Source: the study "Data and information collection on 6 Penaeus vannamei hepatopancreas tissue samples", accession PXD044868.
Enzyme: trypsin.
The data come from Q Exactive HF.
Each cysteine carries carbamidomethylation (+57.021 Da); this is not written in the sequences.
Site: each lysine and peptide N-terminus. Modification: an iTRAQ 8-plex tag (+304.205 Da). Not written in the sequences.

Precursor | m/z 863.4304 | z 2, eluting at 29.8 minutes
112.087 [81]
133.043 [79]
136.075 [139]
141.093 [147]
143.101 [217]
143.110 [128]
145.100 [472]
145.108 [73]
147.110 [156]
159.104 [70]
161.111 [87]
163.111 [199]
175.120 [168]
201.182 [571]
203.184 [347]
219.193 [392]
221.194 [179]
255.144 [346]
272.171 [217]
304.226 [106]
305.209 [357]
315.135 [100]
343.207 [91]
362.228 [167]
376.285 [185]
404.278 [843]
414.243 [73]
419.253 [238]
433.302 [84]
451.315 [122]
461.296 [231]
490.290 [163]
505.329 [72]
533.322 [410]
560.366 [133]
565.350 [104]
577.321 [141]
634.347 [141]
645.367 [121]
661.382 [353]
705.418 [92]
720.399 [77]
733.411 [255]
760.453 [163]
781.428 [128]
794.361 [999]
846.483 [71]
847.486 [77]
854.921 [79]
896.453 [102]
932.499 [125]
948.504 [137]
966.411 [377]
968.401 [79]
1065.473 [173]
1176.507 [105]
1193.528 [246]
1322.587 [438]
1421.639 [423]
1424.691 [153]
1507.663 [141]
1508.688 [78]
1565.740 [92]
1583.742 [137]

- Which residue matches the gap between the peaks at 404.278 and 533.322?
  The gap is 129.044, which matches glutamate (E), residue mass 129.043.

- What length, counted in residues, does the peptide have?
  Number of residues: 13.

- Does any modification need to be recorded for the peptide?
  No, there is none to report.

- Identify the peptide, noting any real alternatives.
  VEQVGDGYCAAPR (0.99)

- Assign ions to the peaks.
  R-NH3 immonium 112.09, C(cam) immonium 133.04, Y immonium 136.08, y1 175.12, y2-NH3 255.14, y2 272.17, tag ion 305.21, y3 343.21, a1 376.29, b1 404.28, y4 414.24, a2 505.33, b2 533.32, b3 661.38, b4 760.45, y7 794.36, prec-NH3^2 854.92, b6 932.50, y9 966.41, y10 1065.47, y11-NH3 1176.51, y11 1193.53, y12 1322.59

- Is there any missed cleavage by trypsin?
  There are none.